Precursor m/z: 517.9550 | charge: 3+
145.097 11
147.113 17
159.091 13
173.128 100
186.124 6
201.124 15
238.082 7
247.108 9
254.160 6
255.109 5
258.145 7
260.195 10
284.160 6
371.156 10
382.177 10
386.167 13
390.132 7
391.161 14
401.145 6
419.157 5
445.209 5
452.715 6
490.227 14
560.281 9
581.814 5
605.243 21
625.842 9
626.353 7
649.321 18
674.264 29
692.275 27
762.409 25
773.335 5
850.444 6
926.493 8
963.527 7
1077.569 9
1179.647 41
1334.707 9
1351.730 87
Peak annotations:
y1 147.113
a2 173.128
b2 201.124
internal PR 254.160
y2-NH3 258.145
b3-H2O 284.160
y10-NH3^2 581.814
y11^2 625.842
y8 926.493
y10 1179.647
y12-NH3 1334.707
y12 1351.730
Call: SITAPRPPTELNQK
Posterior probability: 0.85
PTMs: none
Formula: C67H114N20O22
Calculated mass: 1550.8417 Da
Precursor error: +1.0 ppm
Bonds covered: 5 of 13
Taxon: Caenorhabditis elegans
Precursor neutral mass: 1550.843 Da
Order not shown by the fragments: S1-I2, P5-R6, P7-Q13

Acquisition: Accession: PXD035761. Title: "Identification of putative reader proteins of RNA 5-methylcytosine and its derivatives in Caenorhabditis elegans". Taxon: Caenorhabditis elegans. The sample: material: whole worm lysate, RNA bait pulldown; time: gravid adult; medium: NGM plates with E. coli HB101. Protease used: trypsin. Acquisition instrument: Q Exactive. Fragments with a clear isotope pattern were recalculated as singly charged ions.